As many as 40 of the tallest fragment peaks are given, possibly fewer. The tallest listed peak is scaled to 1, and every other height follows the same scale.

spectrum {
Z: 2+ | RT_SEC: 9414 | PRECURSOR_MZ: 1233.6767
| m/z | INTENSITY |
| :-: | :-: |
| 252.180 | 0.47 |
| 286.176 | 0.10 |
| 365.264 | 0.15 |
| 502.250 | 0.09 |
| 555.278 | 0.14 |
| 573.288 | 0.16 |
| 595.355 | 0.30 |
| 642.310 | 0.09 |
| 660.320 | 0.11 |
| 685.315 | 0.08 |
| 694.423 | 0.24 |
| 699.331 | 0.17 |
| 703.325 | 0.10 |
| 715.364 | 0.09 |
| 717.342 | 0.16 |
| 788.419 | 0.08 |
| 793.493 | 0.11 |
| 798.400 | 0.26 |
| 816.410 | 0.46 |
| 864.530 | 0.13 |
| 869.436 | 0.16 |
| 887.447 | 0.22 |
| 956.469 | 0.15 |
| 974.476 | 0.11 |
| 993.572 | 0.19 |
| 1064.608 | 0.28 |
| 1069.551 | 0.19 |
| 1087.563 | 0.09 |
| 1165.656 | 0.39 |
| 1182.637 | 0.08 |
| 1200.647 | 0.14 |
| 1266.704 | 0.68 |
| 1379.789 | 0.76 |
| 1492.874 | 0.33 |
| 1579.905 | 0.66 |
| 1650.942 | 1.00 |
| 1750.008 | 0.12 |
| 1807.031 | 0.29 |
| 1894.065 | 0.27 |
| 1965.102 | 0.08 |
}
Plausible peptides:
* TAITDASGVASLLTTAEAVVTEIPK(+8)	99%
Modifications: a heavy SILAC label on K25; Molecular formula: C101[13C]6H184N24[15N]2O39; Monoisotopic mass: 2465.3356 Da; Precursor error: +1.3 ppm; Matched intensity: 97%; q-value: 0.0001; Organism: Drosophila melanogaster; Neutral mass: 2465.339 Da; Residues the ladder does not order: T1-I3, T4-D5, T21-E22, P24-K25
Explained peaks:
252.180  y2+
365.264  y3+
595.355  y5+
694.423  y6+
793.493  y7+
864.530  y8+
993.572  y9+
1064.608  y10+
1165.656  y11+
1266.704  y12+
1379.789  y13+
1492.874  y14+
1579.905  y15+
1650.942  y16+
1750.008  y17+
1807.031  y18+
1894.065  y19+
1965.102  y20+
286.176  b3+
502.250  b5+
573.288  b6+
660.320  b7+
717.342  b8+
816.410  b9+
887.447  b10+
974.476  b11+
1087.563  b12+
1200.647  b13+
555.278  b6-H2O+
642.310  b7-H2O+
699.331  b8-H2O+
798.400  b9-H2O+
869.436  b10-H2O+
956.469  b11-H2O+
1069.551  b12-H2O+
1182.637  b13-H2O+
788.419  a9+

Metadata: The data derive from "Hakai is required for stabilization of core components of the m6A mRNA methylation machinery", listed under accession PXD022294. The sample under study is from Drosophila melanogaster. Sample conditions: strain: S2R+; material: cells; silac mix: Hakai knockdown (heavy) vs lacZ control knockdown (light), forward. Enzyme: trypsin. Acquisition details: instrument Q Exactive Plus, fragmentation HCD.